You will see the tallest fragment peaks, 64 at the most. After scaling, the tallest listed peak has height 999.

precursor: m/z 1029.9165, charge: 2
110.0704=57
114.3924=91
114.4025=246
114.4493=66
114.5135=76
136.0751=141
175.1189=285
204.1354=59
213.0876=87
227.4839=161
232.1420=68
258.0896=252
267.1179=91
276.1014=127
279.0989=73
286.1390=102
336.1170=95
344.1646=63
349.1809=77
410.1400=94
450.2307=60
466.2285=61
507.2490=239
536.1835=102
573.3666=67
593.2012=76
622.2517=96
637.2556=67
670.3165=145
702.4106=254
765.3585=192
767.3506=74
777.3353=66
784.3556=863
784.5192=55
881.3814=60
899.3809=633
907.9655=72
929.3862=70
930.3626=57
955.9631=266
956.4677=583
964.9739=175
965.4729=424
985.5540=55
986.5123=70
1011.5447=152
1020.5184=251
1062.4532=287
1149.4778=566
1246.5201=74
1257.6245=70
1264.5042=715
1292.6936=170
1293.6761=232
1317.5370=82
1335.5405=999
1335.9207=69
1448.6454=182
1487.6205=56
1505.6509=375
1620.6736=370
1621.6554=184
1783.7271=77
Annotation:
  175.12 y1 +R
  349.18 y3 +SS
  450.23 y4 +T
  507.25 y5 +G
  670.32 y6 +Y
  784.36 y7 +N
  899.38 y8 +N[Deamidated]
  1062.45 y9 +Y
  1149.48 y10 +S
  1264.50 y11 +D
  1335.54 y12 +A
  1448.65 y13 +L
  1505.65 y14 +G
  1620.67 y15 +D
  1783.73 y16 +Y
  276.10 b3 +GSM
  881.38 y8-H2O
  1317.54 y12-H2O
  1487.62 y14-H2O
  258.09 b3-H2O
  536.18 b5-H2O
  593.20 b6-H2O
  777.34 b8-H2O
  279.10 internal YD
  286.14 internal DGL
  336.12 internal YDG
  410.14 internal MYD
  136.08 imm Y
Call: GSMYDGLADSYN[Deamidated]NYGTSSR (prob. 98%)
Mods: deamidation on N12
Bonds covered: 15 of 18
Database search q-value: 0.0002
Organism: Bos taurus
Order not fixed by the main ion series: G1-M3

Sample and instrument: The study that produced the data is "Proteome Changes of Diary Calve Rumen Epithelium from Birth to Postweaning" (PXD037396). Species sampled: Bos taurus. Recorded for this sample: strain: Holstein; material: rumen epithelium. Digestion protease: trypsin. Instrument: Q Exactive HF (fragmentation by HCD).